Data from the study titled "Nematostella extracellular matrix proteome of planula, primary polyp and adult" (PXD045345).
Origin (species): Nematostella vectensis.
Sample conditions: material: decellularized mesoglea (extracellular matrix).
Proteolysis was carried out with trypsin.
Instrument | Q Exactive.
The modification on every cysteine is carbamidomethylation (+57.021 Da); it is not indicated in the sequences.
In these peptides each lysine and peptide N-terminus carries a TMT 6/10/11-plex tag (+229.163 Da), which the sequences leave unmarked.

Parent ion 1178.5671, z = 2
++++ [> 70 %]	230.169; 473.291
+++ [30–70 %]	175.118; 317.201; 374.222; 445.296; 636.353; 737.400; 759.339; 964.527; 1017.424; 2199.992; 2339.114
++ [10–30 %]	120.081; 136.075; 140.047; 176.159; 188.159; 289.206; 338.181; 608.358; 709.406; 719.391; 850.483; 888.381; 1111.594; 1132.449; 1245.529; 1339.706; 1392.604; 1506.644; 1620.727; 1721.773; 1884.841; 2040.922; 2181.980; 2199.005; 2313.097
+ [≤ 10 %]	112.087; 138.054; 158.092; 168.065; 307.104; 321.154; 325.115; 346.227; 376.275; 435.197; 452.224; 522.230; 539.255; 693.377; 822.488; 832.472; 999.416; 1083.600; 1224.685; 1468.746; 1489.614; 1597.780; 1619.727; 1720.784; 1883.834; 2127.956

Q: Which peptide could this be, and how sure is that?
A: SGVYTINFLDEEGYSNYR
Confidence: firm

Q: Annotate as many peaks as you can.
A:
112.087 → imm. R-NH3
120.081 → imm. F
136.075 → imm. Y
158.092 → y1-NH3
175.118 → y1
230.169 → cleaved tag
289.206 → a1
317.201 → b1
321.154 → y2-NH3
338.181 → y2
346.227 → a2
374.222 → b2
435.197 → y3-NH3
445.296 → a3
452.224 → y3
473.291 → b3
522.230 → y4-NH3
539.255 → y4
608.358 → a4
636.353 → b4
709.406 → a5
719.391 → b5-H2O
737.400 → b5
759.339 → y6
822.488 → a6
832.472 → b6-H2O
850.483 → b6
888.381 → y7
964.527 → b7
999.416 → y8-H2O
1017.424 → y8
1083.600 → a8
1111.594 → b8
1132.449 → y9
1224.685 → b9
1245.529 → y10
1339.706 → b10
1392.604 → y11
1468.746 → b11
1489.614 → y12-NH3
1506.644 → y12
1597.780 → b12
1619.727 → y13
1720.784 → y14
1883.834 → y15

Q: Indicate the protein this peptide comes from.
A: Translocon-associated protein subunit delta (NEMVEDRAFT_v1g237405, A7SP86), residues 97 to 114; the same sequence is also encoded elsewhere (other genes: 1).

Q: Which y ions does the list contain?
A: y1, y2, y3, y4, y6, y7, y8, y9, y10, y11, y12, y13, y14 and y15.